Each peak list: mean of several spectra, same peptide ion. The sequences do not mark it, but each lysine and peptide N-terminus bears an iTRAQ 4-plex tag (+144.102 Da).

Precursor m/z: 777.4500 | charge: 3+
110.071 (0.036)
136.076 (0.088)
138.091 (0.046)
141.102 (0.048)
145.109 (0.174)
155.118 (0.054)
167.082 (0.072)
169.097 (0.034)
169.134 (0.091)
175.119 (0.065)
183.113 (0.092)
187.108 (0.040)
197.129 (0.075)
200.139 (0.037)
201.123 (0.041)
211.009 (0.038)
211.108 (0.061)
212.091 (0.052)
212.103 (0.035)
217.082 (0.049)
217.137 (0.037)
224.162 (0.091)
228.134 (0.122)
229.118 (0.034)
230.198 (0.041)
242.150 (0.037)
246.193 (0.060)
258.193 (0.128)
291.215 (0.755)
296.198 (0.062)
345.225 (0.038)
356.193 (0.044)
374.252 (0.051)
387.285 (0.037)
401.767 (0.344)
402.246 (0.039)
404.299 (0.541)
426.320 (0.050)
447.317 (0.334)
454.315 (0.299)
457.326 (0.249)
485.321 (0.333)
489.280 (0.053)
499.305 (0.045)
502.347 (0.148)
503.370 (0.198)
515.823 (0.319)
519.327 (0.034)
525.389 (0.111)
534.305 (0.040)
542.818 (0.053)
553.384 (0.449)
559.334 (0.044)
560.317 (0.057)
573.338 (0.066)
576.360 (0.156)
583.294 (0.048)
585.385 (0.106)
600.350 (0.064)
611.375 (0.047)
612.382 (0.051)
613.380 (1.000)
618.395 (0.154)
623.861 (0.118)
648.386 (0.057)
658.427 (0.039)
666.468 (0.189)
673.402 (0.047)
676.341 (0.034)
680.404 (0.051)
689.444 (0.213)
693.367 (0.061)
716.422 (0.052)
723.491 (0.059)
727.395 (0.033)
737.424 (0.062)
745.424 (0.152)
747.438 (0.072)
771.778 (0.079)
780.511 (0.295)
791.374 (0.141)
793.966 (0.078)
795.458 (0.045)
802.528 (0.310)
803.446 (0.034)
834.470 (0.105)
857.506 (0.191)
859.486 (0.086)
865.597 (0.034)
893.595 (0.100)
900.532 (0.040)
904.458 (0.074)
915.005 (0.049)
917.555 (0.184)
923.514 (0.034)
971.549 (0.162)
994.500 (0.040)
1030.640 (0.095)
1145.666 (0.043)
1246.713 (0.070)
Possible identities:
  LNLQMLNITDLDILEKR | high, 99%
Calculated mass: 2329.3283 Da
Order not fixed by the main ion series: N2-L3
Identified fragments: 145.109 (intact tag), 175.119 (y1), 200.139 (int NL-28), 201.123 (int DL-28), 217.082 (int TD), 224.162 (y2^2), 228.134 (int NL), 229.118 (int DL), 230.198 (a1), 242.150 (int LQ), 258.193 (b1), 345.225 (y4^2), 356.193 (int NLQ), 374.252 (int EK-28), 401.767 (y5^2), 402.246 (int EK), 447.317 (y2), 457.326 (a3), 485.321 (b3), 515.823 (y7^2), 559.334 (y3-17), 573.338 (y8^2), 576.360 (y3), 585.385 (a4), 613.380 (b4), 623.861 (y9^2), 680.404 (y10^2), 689.444 (y4), 727.395 (b5-17), 737.424 (y11^2), 771.778 (p-17^3), 793.966 (y12^2), 802.528 (y5), 857.506 (b6), 859.486 (y13^2), 900.532 (y6-17), 915.005 (y14-17^2), 917.555 (y6), 923.514 (y14^2), 971.549 (b7), 1030.640 (y7), 1145.666 (y8), 1246.713 (y9)

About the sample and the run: organism=Plasmodium falciparum. Peptides were fragmented with HCD.